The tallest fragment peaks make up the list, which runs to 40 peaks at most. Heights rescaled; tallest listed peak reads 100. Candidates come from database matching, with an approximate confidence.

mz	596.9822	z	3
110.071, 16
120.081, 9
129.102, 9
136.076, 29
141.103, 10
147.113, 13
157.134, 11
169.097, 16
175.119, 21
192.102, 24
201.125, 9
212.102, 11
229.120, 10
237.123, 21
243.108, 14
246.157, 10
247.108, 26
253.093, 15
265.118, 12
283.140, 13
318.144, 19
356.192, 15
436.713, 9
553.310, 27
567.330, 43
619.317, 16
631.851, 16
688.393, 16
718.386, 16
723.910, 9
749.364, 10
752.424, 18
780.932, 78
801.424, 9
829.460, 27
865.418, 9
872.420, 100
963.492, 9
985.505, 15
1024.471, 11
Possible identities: {"MPGGALEPHTGLRPLSR": "probable, 90%"}
PTMs: none
Matched intensity: 38%
Bond coverage: 8 of 16
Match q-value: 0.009
Source protein: Family with sequence similarity 83 member H (FAM83H, A0A3Q1M4P9)
Protein positions: 553-569
Protein's organism: Bos taurus
Neutral mass: 1787.925 Da
Order not shown by the fragments: P8-S16
Marked peaks:
- H immonium, 110.071
- y1+, 175.119
- int(PGG), 212.102
- int(PGGA), 283.140
- y16+++, 553.310
- y10++, 567.330
- y11++, 631.851
- y12++, 688.393
- y13++, 723.910
- y14++, 752.424
- y15++, 780.932
- y16++, 829.460

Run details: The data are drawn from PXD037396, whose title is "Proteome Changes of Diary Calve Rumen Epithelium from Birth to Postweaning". The sample is from Bos taurus. Conditions of this sample: strain: Holstein; material: rumen epithelium. Cleaved with trypsin. Instrument and fragmentation method: Q Exactive HF, HCD.